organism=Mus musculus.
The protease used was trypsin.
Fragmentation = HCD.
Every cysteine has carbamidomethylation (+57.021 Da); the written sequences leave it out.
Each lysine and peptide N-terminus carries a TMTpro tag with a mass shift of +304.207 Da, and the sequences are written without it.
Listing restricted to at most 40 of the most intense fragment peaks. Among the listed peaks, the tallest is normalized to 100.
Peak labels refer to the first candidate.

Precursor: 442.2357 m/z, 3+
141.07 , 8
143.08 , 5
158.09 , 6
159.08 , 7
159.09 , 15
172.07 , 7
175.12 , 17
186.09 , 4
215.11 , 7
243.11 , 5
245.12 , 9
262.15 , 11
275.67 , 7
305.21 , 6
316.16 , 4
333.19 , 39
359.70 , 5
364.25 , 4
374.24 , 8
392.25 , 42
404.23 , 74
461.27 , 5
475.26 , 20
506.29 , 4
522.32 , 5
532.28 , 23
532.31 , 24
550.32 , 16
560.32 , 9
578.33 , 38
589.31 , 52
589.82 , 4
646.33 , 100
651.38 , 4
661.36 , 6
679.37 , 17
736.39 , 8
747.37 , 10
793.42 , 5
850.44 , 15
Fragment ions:
175.12  y(1) +R
262.15  y(2) +S
333.19  y(3) +A
404.23  y(4) +A
475.26  y(5) +A
532.28  y(6) +G
589.31  y(7) +G
646.33  y(8) +G
747.37  y(9) +T
392.25  b(1) +S
578.33  b(2) +W
679.37  b(3) +T
736.39  b(4) +G
793.42  b(5) +G
850.44  b(6) +G
158.09  y(1)-NH3
245.12  y(2)-NH3
316.16  y(3)-NH3
560.32  b(2)-H2O
661.36  b(3)-H2O
364.25  a(1)
651.38  a(3)
141.07  internal-TG-H2O
143.08  internal-AA
159.08  internal-TG
172.07  internal-GGG
186.09  internal-GGA
243.11  internal-GGGA
159.09  imm W
305.21  whole tag
Best hit: SWTGGGAAASR (0.99)
Error: -0.3 ppm
Share of listed intensity explained: 87%
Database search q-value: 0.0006
Precursor neutral mass: 1323.685 Da
Residues whose order the peaks leave open: none